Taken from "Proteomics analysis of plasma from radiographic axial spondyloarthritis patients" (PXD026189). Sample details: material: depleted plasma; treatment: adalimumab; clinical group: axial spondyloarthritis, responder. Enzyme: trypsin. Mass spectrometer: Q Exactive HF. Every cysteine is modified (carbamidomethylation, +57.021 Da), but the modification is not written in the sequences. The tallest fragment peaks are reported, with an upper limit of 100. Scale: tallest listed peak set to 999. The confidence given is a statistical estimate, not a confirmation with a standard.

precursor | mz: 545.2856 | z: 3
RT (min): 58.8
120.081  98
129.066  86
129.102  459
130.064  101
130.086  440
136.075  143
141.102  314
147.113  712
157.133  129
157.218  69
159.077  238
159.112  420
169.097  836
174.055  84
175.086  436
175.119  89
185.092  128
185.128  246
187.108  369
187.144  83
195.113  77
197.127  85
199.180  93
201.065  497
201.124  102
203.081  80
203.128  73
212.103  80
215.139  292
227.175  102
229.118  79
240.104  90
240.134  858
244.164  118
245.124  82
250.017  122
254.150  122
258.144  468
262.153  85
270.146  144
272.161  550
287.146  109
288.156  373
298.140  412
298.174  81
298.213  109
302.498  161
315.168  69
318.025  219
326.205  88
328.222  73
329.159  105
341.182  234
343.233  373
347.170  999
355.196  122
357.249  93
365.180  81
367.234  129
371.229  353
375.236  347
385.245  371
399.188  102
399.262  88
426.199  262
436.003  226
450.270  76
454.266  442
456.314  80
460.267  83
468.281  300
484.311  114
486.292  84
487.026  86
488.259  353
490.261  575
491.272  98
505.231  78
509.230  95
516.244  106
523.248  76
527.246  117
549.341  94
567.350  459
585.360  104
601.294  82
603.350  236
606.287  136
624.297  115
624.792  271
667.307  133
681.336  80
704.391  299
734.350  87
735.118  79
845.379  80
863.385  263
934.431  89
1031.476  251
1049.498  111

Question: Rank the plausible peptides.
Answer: VSALLTPAEQTGTW[+31.9898]K
Reliability: 0.90
Alternative assignments: n/a

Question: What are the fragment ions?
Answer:
347.17	y2-18
240.13	b3-18
169.10	b2-18
147.11	y1
272.16	internal SAL
258.14	b3
129.10	y1-18
567.35	b6-18
130.09	y1-17
159.11	a2
298.14	internal PAE
343.23	a4
385.25	internal SALL
187.11	b2
371.23	b4
863.39	y7-18
426.20	internal PAEQ
1031.48	y9-18
270.15	internal TPA
606.29	y5-18
254.15	internal SAL-18
527.25	internal PAEQT
624.30	y5
484.31	b5
1049.50	y9
298.21	internal ALL
516.24	y9-18^2
585.36	b6
399.19	internal TPAE
934.43	y8-18
399.26	internal ALLT
734.35	y6-18
365.18	y2
456.31	a5
523.25	y4
328.22	internal LLT

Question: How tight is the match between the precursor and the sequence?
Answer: -0.6 ppm, based on a calculated m/z of 545.2859.

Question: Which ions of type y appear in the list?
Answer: y1, y2, y4, y5 and y9.

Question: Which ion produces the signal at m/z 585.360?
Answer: m/z 585.360 = b6; the first 6 residues (VSALLT), charge 1+.

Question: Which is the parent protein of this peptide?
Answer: Apolipoprotein B-100 (APOB, P04114), residues 1968 to 1982.